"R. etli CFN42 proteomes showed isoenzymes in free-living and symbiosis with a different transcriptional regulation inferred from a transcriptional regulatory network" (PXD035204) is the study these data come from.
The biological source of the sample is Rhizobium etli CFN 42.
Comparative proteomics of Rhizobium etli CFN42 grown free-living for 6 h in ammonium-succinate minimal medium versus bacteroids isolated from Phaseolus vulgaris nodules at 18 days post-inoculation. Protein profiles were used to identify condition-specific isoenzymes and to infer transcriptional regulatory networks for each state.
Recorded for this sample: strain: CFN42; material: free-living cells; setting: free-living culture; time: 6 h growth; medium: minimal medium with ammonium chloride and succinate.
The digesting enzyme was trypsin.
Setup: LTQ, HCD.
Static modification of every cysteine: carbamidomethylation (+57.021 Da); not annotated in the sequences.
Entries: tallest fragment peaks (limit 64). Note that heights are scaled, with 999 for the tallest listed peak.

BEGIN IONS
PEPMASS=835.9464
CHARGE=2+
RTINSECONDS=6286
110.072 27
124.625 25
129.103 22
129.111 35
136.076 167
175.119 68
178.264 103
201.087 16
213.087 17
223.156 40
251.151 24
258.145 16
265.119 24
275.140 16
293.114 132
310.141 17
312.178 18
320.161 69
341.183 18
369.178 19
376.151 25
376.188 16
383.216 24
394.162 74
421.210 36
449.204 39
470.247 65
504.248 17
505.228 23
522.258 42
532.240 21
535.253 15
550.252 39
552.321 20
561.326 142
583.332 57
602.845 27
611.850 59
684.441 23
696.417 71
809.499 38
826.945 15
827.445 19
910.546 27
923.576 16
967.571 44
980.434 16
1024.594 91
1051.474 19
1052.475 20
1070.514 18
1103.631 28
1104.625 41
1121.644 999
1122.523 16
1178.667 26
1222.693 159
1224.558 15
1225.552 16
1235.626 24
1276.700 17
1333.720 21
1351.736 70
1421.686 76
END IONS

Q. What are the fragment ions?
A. y1 +R = 175.119, y2 +H = 312.178, y3 +A = 383.216, y4 +S = 470.247, y5 +L = 583.332, y6 +L = 696.417, y7 +I = 809.499, y8 +T = 910.546, y9 +G = 967.571, y10 +G = 1024.594, y11 +P = 1121.644, y11^2 = 561.326, y12 +T = 1222.693, y12^2 = 611.850, y13 +E = 1351.736, b3 +GVY = 320.161, b4 +E = 449.204, b5 +T = 550.252, y11-H2O = 1103.631, y11-NH3 = 1104.625, y11-H2O^2 = 552.321, y12-H2O^2 = 602.845, y13-H2O = 1333.720, b5-H2O = 532.240, a2 = 129.103, a4 = 421.210, a5 = 522.258, p-H2O^2 = 826.945, int YE-CO = 265.119, int YE = 293.114, int YET-H2O = 376.151, int YET = 394.162, H immonium = 110.072, Y immonium = 136.076, p-H2O^2 13C = 827.445

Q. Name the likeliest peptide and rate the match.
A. GVYETPGGTILLSAHR (near certain)

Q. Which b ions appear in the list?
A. b3, b4 and b5.

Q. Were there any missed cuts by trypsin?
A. It has none.

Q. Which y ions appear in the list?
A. y1, y2, y3, y4, y5, y6, y7, y8, y9, y10, y11, y12 and y13.

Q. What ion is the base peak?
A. Ion y11 is the peak at m/z 1121.644: the last 11 residues (PGGTILLSAHR), charge 1+.